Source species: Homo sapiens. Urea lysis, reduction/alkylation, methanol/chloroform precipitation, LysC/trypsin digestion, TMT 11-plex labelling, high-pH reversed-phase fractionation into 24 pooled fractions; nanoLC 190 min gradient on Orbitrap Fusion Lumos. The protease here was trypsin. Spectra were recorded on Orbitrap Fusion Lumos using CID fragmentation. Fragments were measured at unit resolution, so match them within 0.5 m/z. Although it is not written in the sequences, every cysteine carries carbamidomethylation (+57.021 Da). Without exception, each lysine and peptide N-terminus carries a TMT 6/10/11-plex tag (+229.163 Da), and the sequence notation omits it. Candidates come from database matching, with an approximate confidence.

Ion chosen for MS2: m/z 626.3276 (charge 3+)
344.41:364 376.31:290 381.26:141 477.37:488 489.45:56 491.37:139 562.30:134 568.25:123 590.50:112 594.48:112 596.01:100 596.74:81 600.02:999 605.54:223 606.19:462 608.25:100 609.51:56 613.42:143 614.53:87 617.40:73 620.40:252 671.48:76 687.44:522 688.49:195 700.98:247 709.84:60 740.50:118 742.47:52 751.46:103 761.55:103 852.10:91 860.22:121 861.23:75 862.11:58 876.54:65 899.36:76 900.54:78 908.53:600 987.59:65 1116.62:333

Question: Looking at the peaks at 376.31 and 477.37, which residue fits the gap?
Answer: A gap of 101.06 fits threonine (T), residue mass 101.05.

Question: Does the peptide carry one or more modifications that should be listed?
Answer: Negative.

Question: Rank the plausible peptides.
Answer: YSFLCSEHFTK
Posterior probability: 99%

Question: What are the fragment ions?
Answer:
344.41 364 none
376.31 290 y1
381.26 141 y4²⁺
477.37 488 y2
489.45 56 y6²⁺
491.37 139 none
562.30 134 none
568.25 123 none
590.50 112 none
594.48 112 none
596.01 100 none
596.74 81 none
600.02 999 none
605.54 223 none
606.19 462 none
608.25 100 none
609.51 56 b3-H2O
613.42 143 none
614.53 87 none
617.40 73 none
620.40 252 p-H2O³⁺
671.48 76 none
687.44 522 none
688.49 195 none
700.98 247 b9²⁺
709.84 60 none
740.50 118 b4
742.47 52 b10-H2O²⁺
751.46 103 b10²⁺
761.55 103 y4
852.10 91 none
860.22 121 none
861.23 75 none
862.11 58 none
876.54 65 none
899.36 76 none
900.54 78 b5
908.53 600 none
987.59 65 b6
1116.62 333 b7

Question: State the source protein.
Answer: Peroxynitrite isomerase THAP4 (THAP4, Q8WY91), residues 52 to 62.

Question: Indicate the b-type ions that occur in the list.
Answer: b4, b5, b6, b7, b9 and b10.